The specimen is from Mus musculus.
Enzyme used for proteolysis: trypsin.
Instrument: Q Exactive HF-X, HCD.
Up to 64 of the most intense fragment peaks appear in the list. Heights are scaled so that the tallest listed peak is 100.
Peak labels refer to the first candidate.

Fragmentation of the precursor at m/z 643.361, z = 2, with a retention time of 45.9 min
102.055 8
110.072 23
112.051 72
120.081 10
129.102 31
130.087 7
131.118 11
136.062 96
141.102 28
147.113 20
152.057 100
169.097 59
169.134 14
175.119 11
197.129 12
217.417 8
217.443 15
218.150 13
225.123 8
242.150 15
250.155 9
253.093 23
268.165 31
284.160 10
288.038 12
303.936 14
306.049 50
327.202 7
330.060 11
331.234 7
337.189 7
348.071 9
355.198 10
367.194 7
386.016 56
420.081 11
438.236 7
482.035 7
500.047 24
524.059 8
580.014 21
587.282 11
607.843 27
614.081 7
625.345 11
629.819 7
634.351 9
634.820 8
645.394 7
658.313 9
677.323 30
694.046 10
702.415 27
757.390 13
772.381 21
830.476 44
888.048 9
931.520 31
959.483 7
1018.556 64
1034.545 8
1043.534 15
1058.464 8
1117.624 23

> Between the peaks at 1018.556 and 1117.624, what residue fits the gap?
Here the gap is 99.068, a match for valine (V) with its residue mass of 99.068.

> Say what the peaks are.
{"129.102": "y1-H2O", "130.087": "y1-NH3", "141.102": "a2", "147.113": "y1", "169.097": "b2", "218.150": "y2", "250.155": "b3-H2O", "268.165": "b3", "284.160": "int. PVS", "327.202": "a4", "331.234": "y3", "337.189": "b4-H2O", "355.198": "b4", "438.236": "b5-H2O", "607.843": "y14++", "634.351": "parent-H2O++", "645.394": "y7", "702.415": "y8", "830.476": "y10", "931.520": "y11", "1018.556": "y12", "1117.624": "y13"}

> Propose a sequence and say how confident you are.
APVSTGAGGGTVLAK (prob. 0.99)